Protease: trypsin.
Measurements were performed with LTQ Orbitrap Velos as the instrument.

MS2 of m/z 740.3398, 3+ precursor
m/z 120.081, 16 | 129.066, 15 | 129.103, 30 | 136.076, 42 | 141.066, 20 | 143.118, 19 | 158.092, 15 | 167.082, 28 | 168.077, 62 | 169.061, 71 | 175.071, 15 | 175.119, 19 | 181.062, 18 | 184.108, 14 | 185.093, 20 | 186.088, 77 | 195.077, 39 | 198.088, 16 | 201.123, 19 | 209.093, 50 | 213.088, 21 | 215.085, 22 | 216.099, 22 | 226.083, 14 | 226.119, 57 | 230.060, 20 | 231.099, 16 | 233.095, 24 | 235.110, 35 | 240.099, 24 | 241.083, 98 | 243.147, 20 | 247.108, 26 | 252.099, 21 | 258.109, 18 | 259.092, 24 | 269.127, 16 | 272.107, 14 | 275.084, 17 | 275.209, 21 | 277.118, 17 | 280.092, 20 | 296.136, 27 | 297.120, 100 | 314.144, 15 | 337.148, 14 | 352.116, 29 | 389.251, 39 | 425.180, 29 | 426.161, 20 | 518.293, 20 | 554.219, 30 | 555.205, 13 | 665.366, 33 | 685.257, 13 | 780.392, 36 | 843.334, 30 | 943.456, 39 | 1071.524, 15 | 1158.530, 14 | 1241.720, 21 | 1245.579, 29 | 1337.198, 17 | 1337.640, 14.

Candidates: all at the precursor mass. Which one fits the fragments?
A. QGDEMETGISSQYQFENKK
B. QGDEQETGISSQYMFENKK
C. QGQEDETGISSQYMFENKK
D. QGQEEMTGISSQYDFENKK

Answer: D
Count the b and y ions that match: 5 for A, 5 for B, 6 for C and 11 for D.

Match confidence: 99%
Peak identities:
  275.209 y2+ +KK
  389.251 y3+ +N
  518.293 y4+ +E
  665.366 y5+ +F
  780.392 y6+ +D
  943.456 y7+ +Y
  1071.524 y8+ +Q
  1158.530 y9+ +S
  1245.579 y10+ +S
  186.088 b2+ +QG
  314.144 b3+ +Q
  129.103 y1-H2O+
  168.077 b2-H2O+
  169.061 b2-NH3+
  296.136 b3-H2O+
  297.120 b3-NH3+
  425.180 b4-H2O+
  426.161 b4-NH3+
  554.219 b5-H2O+
  555.205 b5-NH3+
  685.257 b6-H2O+
  843.334 b8-H2O+
  158.092 a2+
  175.071 int. SS
  198.088 int. SQ-H2O
  201.123 int. IS
  215.085 int. MT-H2O
  216.099 int. SQ
  231.099 int. EE-CO
  233.095 int. MT
  240.099 int. QE-H2O
  241.083 int. EE-H2O
  243.147 int. NK
  258.109 int. QE
  259.092 int. EE
  277.118 int. FE
  120.081 immonium F
  136.076 immonium Y